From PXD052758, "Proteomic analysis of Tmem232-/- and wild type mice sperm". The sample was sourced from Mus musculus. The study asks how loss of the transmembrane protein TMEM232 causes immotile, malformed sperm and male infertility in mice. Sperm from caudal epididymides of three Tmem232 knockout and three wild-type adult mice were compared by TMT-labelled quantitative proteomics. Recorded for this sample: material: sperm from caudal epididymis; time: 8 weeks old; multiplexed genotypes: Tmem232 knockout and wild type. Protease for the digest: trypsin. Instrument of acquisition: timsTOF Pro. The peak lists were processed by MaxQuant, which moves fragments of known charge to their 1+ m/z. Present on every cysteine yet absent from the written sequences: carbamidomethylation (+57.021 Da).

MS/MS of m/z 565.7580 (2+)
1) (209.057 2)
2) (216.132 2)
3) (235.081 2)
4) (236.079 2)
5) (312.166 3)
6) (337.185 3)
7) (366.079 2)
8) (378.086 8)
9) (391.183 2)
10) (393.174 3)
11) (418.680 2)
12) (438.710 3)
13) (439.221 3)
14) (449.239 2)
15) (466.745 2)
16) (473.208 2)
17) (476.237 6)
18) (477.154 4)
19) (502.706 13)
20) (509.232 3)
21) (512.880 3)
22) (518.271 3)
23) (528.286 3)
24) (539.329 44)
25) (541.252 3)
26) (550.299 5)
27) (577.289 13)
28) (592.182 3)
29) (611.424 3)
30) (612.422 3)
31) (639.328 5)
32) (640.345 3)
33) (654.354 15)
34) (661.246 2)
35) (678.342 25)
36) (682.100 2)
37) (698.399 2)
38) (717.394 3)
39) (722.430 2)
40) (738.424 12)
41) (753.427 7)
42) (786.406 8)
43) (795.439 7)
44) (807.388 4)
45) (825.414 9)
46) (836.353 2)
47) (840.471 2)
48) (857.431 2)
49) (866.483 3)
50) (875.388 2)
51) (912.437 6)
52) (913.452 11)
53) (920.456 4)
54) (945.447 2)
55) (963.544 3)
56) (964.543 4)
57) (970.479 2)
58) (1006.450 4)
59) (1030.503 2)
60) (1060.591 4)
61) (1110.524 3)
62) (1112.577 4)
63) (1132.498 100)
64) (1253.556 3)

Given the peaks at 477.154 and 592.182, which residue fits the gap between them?
The interval measures 115.028 and matches aspartate (D), residue mass 115.027.

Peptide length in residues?
Length: 10 residues.

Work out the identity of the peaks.
539.329 = y5, 654.354 = y6, 753.427 = y7, 913.452 = y8, 970.479 = y9, 378.086 = b3, 477.154 = b4, 592.182 = b5, 312.166 = y3-NH3

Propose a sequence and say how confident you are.
CGCVDPLPGR
Estimated probability: 0.99

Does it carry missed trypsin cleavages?
Zero missed sites.

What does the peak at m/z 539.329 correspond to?
m/z 539.329: y5, the last 5 residues (PLPGR), charge 1+.

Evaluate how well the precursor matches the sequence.
The calculated m/z equals 565.7577; accordingly, the error equals +0.5 ppm.